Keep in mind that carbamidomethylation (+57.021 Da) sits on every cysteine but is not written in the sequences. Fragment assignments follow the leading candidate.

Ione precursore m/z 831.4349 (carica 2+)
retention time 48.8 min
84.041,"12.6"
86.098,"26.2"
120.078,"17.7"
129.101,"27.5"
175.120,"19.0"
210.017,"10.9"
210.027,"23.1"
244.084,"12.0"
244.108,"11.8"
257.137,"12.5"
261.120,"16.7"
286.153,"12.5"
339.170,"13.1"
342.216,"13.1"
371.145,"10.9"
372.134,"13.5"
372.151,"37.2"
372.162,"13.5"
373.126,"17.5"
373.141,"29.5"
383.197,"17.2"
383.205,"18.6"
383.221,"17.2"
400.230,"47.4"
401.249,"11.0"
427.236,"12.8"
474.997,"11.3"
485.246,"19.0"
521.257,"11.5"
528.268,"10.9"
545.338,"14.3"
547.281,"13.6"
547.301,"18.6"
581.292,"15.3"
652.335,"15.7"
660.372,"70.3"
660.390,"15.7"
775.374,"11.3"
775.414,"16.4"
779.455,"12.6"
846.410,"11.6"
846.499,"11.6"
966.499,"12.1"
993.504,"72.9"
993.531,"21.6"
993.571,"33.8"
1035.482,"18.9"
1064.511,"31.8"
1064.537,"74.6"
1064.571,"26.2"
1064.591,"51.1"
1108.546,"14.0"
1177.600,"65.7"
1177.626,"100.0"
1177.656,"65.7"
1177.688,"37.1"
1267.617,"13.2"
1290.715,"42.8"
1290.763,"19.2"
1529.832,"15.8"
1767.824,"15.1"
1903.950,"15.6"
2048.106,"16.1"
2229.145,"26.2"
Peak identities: 175.120 (y(1)), 400.230 (y(4)), 547.301 (y(5)), 660.390 (y(6)), 775.414 (y(7)), 993.504 (y(9)), 1064.537 (y(10)), 1177.626 (y(11)), 1290.715 (y(12)), 372.151 (b(4)), 286.153 (y(3)-NH3), 383.205 (y(4)-NH3), 1529.832 (y(15)-NH3), 581.292 (b(6)-NH3), 652.335 (b(7)-NH3), 86.098 (imm(L/I)), 120.078 (imm(F))
Possible sequences: {"DAGQILAFADIFPGAR": "99%"}
Modified residues: none
Precursor error: -1.2 ppm
Backbone bonds with an ion: 9 of 15
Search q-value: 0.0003
Precursor neutral mass: 1660.855 Da
Stretches of unproven order: D1-Q4, F8-A9, P13-A15

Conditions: organism=Streptomyces globisporus. Protein cleavage by trypsin. Spectra were acquired on TripleTOF 5600.